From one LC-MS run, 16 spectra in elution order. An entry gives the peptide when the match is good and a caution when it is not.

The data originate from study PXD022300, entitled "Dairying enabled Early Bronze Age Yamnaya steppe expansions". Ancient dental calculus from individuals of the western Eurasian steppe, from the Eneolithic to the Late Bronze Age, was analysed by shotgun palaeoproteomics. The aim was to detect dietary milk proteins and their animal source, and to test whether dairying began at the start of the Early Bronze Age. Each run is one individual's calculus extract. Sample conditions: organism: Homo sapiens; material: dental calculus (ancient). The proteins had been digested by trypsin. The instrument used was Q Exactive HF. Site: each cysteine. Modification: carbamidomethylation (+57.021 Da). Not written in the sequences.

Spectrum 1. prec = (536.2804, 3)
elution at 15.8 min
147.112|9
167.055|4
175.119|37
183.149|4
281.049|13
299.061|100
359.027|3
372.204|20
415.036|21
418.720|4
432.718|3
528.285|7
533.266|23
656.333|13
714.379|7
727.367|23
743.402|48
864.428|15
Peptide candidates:
  LRAEGEAHPIEATGR (fairly high, 85%)
  something unlisted (very low, 15%)
Peaks accounted for: y1 175.12 | y7(2+) 372.20 | b8(2+) 432.72 | y5 533.27 | b6 656.33 | b7 727.37 | y7 743.40 | b8 864.43

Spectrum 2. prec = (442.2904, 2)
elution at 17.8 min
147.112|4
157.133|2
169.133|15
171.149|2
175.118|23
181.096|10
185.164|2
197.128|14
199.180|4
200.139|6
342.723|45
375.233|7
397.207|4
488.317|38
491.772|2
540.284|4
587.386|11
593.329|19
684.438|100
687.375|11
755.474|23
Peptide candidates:
  KAPVLVTR (fairly high, 95%)
Peaks accounted for: int. PV-28 169.13 | y1 175.12 | int. PV 197.13 | b2 200.14 | y6(2+) 342.72 | y3 375.23 | y4 488.32 | y5 587.39 | y6 684.44 | y7 755.47

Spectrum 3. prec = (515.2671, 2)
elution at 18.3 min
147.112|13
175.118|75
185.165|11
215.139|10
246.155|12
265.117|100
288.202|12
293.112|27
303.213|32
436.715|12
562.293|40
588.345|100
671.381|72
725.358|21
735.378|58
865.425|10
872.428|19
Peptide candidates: unassigned

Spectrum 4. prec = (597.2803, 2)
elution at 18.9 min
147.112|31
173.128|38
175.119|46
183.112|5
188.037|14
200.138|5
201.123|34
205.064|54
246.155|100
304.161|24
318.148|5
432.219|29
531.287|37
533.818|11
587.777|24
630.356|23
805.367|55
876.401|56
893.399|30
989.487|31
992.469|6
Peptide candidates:
  GM[+15.9949]IAAEVSDER (fairly high, 85%)
  something unlisted (very low, 15%)
Peaks accounted for: y1 175.12 | b2 205.06 | y2 304.16 | b3 318.15 | y7 805.37 | y8 876.40 | y9 989.49

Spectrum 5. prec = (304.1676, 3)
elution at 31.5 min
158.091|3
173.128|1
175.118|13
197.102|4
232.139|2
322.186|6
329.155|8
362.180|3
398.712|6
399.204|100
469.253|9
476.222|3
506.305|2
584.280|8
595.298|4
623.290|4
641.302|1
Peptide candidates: unassigned

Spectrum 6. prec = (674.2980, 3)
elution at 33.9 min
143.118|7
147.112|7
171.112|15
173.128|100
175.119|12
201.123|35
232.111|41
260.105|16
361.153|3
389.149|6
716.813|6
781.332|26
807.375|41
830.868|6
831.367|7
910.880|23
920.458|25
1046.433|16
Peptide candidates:
  TVCVEASEVHQMEQMDK (fairly high, 90%)
Peaks accounted for: y1 147.11 | a2 173.13 | b2 201.12 | int. VC-28 232.11 | int. VC 260.11 | b3 361.15 | int. CVE 389.15 | y12(2+) 716.81 | y14(2+) 830.87 | y14(2+) iso1 831.37 | y15(2+) 910.88 | y8 1046.43

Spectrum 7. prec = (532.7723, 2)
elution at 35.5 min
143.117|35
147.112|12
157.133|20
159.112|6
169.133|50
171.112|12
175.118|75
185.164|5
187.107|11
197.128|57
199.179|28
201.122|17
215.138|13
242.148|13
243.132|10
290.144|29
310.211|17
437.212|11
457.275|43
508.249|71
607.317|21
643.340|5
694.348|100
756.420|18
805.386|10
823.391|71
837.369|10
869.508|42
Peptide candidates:
  AGIESVAFDR (high, 99%)
Peaks accounted for: int. GI-28 143.12 | int. SV-28 159.11 | int. GI 171.11 | y1 175.12 | int. SV 187.11 | int. IE-28 215.14 | b3 242.15 | int. IE 243.13 | y2 290.14 | y3 437.21 | y4 508.25 | y5 607.32 | y6 694.35 | y7-18 805.39 | y7 823.39

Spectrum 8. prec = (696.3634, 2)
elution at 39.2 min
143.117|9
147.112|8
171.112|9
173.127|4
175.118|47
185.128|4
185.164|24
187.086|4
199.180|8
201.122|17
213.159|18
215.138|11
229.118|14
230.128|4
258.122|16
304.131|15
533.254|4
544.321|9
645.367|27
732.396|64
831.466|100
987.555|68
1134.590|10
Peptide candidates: no reliable match

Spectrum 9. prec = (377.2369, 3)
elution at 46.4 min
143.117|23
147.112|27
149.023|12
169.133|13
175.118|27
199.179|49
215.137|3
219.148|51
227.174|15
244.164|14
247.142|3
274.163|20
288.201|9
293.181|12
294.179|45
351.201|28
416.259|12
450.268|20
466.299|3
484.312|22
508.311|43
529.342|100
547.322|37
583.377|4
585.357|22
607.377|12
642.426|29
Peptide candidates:
  KLIEVPVGFK (high, 99%)
Peaks accounted for: y1 147.11 | b3-18(2+) 169.13 | y5(2+) 274.16 | y2 294.18 | y3 351.20 | y4 450.27 | b4-18 466.30 | b4 484.31 | y5 547.32 | b5 583.38

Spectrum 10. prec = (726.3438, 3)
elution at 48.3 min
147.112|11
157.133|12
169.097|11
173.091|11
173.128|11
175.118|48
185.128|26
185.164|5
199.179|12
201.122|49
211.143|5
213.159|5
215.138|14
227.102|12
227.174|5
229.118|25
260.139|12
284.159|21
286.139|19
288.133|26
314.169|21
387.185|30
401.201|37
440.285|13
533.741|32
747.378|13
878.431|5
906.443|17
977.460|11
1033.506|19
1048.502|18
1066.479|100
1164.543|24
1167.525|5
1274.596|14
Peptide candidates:
  IAELAEEM[+15.9949]PEATESEIGWR (fairly high, 90%)
Peaks accounted for: a2 157.13 | y1 175.12 | b2 185.13 | b3 314.17 | int. SEIG 387.19 | y6 747.38 | y8 977.46 | y9 1048.50 | y11 1274.60

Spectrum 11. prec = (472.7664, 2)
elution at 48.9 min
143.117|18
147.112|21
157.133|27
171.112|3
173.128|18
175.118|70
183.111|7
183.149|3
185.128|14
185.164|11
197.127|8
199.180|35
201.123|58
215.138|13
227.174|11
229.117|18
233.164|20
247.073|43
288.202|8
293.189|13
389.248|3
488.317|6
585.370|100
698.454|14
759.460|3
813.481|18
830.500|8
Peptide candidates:
  MDLPVTLR (high, 99%)
Peaks accounted for: int. VT-28 173.13 | y1 175.12 | int. VT-18 183.11 | int. PV 197.13 | int. VT 201.12 | int. TL 215.14 | int. DL 229.12 | b2 247.07 | y2 288.20 | y5(2+) 293.19 | y3 389.25 | y4 488.32 | y5 585.37 | y6 698.45 | y7 813.48

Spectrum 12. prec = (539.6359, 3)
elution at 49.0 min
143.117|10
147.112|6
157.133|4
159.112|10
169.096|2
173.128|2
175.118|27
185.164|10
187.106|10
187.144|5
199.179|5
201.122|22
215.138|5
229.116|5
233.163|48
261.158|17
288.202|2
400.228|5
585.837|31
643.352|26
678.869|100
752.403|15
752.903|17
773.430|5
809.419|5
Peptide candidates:
  LFADQIRPYIPAGR (high, 99%)
Peaks accounted for: int. PA 169.10 | y1 175.12 | a2 233.16 | b2 261.16 | y4 400.23 | y10(2+) 585.84 | y11(2+) 643.35 | y12(2+) 678.87 | y13(2+) 752.40 | y13(2+) iso1 752.90 | y7 773.43

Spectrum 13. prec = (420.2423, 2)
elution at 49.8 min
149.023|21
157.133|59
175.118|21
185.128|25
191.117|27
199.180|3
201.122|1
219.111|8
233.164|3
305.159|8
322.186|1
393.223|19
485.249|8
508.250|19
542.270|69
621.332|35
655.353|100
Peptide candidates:
  ALLGYFR (fairly high, 90%)
Peaks accounted for: a2 157.13 | y1 175.12 | b2 185.13 | y2-17 305.16 | y2 322.19 | y3 485.25 | y4 542.27 | y5 655.35

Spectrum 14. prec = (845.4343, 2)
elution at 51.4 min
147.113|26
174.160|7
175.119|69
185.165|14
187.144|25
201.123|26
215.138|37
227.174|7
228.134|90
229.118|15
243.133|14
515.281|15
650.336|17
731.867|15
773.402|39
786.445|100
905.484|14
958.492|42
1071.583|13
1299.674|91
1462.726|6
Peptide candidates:
  VQYPMLGDPTTQLAR (fairly high, 90%)
Peaks accounted for: y1 175.12 | b2 228.13 | y12(2+) 650.34 | y13(2+) 731.87 | y7 786.45 | y9 958.49 | y10 1071.58 | y12 1299.67 | y13 1462.73

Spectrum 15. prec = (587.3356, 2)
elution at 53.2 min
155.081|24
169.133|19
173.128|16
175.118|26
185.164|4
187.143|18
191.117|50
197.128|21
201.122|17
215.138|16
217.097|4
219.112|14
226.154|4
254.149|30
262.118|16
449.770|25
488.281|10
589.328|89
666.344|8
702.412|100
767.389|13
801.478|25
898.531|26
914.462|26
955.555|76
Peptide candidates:
  AFGPVLTEAIR (high, 99%)
Peaks accounted for: int. GP 155.08 | int. PV-28 169.13 | y1 175.12 | int. LT-28 187.14 | a2 191.12 | int. PV 197.13 | int. LT 215.14 | b2 219.11 | int. GPV 254.15 | y8(2+) 449.77 | y4 488.28 | y5 589.33 | y6 702.41 | y7 801.48 | y8 898.53 | y9 955.56

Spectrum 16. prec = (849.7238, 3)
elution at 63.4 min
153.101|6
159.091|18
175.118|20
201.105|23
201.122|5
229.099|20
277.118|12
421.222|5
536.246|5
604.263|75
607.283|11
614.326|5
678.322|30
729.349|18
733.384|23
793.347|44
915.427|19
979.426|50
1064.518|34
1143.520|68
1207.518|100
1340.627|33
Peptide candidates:
  TAAKDFVTTEFEPMWDAADVM[+15.9949]R (fairly high, 90%)
Peaks accounted for: imm(W) 159.09 | y1 175.12 | int. PM-28 201.11 | int. VT 201.12 | int. PM 229.10 | int. EF 277.12 | y3 421.22 | y4 536.25 | y10(2+) 604.26 | y5 607.28 | y6-64 614.33 | y6 678.32 | y7-64 729.35 | b7 733.38 | y7 793.35 | y8-64 915.43 | y8 979.43 | b10 1064.52 | y10-64 1143.52 | y10 1207.52 | b12 1340.63